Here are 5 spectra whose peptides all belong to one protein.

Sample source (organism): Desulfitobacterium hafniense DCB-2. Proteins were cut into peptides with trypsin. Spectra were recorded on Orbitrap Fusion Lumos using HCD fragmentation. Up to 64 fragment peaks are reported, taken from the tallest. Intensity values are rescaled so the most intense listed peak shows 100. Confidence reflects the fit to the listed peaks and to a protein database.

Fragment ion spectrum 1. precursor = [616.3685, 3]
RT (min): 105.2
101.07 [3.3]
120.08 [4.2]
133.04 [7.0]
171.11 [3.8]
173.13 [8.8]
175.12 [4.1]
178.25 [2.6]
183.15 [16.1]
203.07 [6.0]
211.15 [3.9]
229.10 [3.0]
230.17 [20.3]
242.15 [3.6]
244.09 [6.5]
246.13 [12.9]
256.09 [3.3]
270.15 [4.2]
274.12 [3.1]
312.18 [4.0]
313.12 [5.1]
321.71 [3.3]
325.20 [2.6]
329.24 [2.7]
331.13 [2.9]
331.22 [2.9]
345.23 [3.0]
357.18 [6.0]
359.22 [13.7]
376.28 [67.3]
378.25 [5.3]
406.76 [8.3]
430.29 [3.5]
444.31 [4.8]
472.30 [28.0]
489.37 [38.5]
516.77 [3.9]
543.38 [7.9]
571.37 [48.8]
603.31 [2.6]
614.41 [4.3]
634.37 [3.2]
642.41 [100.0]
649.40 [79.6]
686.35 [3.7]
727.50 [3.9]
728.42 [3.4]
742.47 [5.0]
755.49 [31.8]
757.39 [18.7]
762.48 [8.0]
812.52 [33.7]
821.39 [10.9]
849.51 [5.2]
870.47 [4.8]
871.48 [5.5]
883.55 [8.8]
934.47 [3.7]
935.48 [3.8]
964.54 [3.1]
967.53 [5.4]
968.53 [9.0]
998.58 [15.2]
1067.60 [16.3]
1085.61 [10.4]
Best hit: [+229.1629]-ELVALGADSIC[+57.0215]IK[+229.1629]
ID confidence: 99%
Peak annotations:
133.04: imm(C(cam))
171.11: int VA
203.07: int DS
230.17: intact tag
242.15: int ALG
244.09: int GAD
246.13: int IC[+57.0215]-28
274.12: int IC[+57.0215]
325.20: y3^2
331.13: int GADS
331.22: a1
357.18: int LGAD
359.22: b1
376.28: y1
444.31: a2
472.30: b2
489.37: y2
543.38: a3
571.37: b3
614.41: a4
642.41: b4
649.40: y3
727.50: a5
755.49: b5
762.48: y4
812.52: b6
849.51: y5
883.55: b7
964.54: y6
998.58: b8
1067.60: b9-18
1085.61: b9

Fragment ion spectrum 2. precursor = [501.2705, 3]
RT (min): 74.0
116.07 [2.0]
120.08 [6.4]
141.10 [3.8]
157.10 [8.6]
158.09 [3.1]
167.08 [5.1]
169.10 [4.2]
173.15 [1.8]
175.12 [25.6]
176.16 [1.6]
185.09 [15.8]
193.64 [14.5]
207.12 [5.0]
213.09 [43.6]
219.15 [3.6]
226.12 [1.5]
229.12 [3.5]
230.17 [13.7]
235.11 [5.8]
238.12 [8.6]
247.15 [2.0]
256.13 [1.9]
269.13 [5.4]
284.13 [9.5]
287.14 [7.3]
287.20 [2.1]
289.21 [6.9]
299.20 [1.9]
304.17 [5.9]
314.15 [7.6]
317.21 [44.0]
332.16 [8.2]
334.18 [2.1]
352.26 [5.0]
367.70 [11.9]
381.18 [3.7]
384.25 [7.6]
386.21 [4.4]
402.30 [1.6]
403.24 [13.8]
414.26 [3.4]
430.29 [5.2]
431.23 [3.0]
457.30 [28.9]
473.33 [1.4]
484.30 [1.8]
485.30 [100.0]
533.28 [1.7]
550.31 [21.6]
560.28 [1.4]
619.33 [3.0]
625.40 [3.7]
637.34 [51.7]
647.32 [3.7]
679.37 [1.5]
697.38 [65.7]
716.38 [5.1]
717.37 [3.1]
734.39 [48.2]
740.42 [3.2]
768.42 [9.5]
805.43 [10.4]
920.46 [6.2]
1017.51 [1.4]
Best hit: [+229.1629]-SPAPDAPSFVER
ID confidence: 99%
Peak annotations:
120.08: imm(F)
141.10: int PA-28
157.10: int PS-28
158.09: y1-17
167.08: int PS-18
169.10: int PA
175.12: y1
185.09: int PS
207.12: int SF-28
213.09: int PD
219.15: int FV-28
229.12: int VE
230.17: intact tag
235.11: int SF
238.12: int APS-18
247.15: int FV
256.13: int APS
284.13: int APD
287.14: y2-17
289.21: a1
304.17: y2
314.15: int PSF-18
317.21: b1
332.16: int PSF
334.18: int SFV
367.70: y6^2
381.18: int PAPD
386.21: y3-17
403.24: y3
414.26: b2
431.23: int PSFV
457.30: a3
485.30: b3
533.28: y4-17
550.31: y4
560.28: int PSFVE
619.33: y5-18
637.34: y5
679.37: b5-18
697.38: b5
716.38: y6-18
717.37: y6-17
734.39: y6
740.42: a6
768.42: b6
805.43: y7
920.46: y8
1017.51: y9

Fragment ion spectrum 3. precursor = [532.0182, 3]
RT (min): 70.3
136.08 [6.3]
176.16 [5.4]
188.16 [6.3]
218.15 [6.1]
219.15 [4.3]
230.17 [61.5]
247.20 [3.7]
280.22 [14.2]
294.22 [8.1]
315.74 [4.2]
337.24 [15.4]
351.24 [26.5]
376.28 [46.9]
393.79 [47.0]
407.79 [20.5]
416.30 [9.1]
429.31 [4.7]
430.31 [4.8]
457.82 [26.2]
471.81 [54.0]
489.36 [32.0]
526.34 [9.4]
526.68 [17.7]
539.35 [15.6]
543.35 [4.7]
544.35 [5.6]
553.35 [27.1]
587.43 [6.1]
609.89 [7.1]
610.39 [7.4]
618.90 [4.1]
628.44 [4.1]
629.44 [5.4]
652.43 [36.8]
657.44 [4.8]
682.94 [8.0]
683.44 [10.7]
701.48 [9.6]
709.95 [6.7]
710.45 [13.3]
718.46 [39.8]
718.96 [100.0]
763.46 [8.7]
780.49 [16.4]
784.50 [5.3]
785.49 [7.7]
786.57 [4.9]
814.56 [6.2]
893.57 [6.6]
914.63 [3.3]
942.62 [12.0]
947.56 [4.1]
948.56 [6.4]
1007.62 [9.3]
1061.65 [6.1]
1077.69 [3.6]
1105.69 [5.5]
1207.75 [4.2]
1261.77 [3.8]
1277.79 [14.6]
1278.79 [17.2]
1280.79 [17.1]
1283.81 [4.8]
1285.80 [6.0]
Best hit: [+229.1629]-K[+229.1629]NLQYIK[+229.1629]
ID confidence: 99%
Peak annotations:
136.08: imm(Y)
230.17: intact tag
294.22: b1^2
351.24: b2^2
376.28: y1
407.79: b3^2
471.81: b4^2
489.36: y2
526.34: parent-17^3
526.68: parent-17^3 iso1
553.35: b5^2
587.43: b1
609.89: b6^2
610.39: b6^2 iso1
652.43: y3
701.48: b2
763.46: y4-17
780.49: y4
786.57: a3
814.56: b3
893.57: y5
914.63: a4
942.62: b4
1007.62: y6
1077.69: a5
1105.69: b5

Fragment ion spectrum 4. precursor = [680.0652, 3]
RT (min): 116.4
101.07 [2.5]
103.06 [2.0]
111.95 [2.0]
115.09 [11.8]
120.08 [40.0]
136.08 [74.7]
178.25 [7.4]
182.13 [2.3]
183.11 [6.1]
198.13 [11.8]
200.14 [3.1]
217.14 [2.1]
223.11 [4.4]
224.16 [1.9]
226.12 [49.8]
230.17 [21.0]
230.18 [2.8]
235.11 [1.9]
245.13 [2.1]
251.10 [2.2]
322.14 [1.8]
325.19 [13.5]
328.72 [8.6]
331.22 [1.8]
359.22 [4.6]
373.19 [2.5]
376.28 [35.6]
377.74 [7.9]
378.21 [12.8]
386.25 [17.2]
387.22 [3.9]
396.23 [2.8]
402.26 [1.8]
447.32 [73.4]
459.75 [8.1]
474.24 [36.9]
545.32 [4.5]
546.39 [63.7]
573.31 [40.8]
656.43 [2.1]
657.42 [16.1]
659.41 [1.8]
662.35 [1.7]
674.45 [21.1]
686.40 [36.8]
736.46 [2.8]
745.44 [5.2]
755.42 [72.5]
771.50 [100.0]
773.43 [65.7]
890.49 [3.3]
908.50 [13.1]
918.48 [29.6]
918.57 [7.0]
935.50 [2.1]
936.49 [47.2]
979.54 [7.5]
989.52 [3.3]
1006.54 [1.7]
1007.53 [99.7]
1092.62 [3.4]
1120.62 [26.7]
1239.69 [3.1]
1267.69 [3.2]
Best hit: [+229.1629]-EDVLSYALFPQVAK[+229.1629]
ID confidence: 99%
Peak annotations:
101.07: imm(Q)
120.08: imm(F)
136.08: imm(Y)
198.13: int PQ-28
217.14: int FP-28
223.11: int SY-28
224.16: y2^2
226.12: int PQ
230.17: intact tag
235.11: int YA
245.13: int FP
251.10: int SY
322.14: int SYA
325.19: int PQV
331.22: a1
359.22: b1
373.19: int FPQ
376.28: y1
377.74: y5-17^2
386.25: y5^2
396.23: int PQVA
447.32: y2
474.24: b2
545.32: a3
546.39: y3
573.31: b3
656.43: y4-18
657.42: y4-17
674.45: y4
686.40: b4
745.44: a5
755.42: b5-18
771.50: y5
773.43: b5
908.50: a6
918.48: b6-18
918.57: y6
936.49: b6
979.54: a7
989.52: b7-18
1007.53: b7
1092.62: a8
1120.62: b8
1239.69: a9
1267.69: b9

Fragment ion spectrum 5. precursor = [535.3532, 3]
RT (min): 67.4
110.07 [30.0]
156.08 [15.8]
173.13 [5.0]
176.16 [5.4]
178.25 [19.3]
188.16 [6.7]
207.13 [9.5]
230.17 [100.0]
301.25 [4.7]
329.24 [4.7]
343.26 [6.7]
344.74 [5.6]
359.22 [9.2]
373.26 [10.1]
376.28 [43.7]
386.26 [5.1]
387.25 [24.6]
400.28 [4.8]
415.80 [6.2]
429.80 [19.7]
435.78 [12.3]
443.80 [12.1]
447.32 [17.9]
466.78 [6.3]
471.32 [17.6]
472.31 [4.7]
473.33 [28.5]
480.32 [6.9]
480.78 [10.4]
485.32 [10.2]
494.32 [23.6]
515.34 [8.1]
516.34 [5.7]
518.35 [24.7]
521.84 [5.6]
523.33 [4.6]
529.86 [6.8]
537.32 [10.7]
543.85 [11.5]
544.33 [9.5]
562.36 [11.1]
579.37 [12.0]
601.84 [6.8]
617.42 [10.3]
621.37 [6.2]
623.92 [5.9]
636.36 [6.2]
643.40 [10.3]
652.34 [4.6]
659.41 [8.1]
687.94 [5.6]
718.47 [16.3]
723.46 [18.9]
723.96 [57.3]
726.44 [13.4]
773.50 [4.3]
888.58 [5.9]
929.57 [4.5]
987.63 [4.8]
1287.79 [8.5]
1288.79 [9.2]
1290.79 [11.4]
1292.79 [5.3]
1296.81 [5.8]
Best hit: [+229.1629]-EK[+229.1629]GITVAAK[+229.1629]
ID confidence: 99%
Peak annotations:
230.17: intact tag
359.22: b1
376.28: y1
387.25: b3^2
443.80: b4^2
447.32: y2
485.32: b5-18^2
494.32: b5^2
518.35: y3
543.85: b6^2
579.37: b7^2
617.42: y4
718.47: y5
773.50: b3
888.58: y7
987.63: b5

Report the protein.
Acetyl-CoA carboxylase, biotin carboxyl carrier protein (Dhaf_3508, B8FQ65).

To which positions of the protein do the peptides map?
ELVALGADSICIK (162-174), EDVLSYALFPQVAK (422-435), EKGITVAAK (442-450), KNLQYIK (543-549), SPAPDAPSFVER (559-570).

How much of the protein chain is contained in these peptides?
55 of 621 amino acid residues (9%).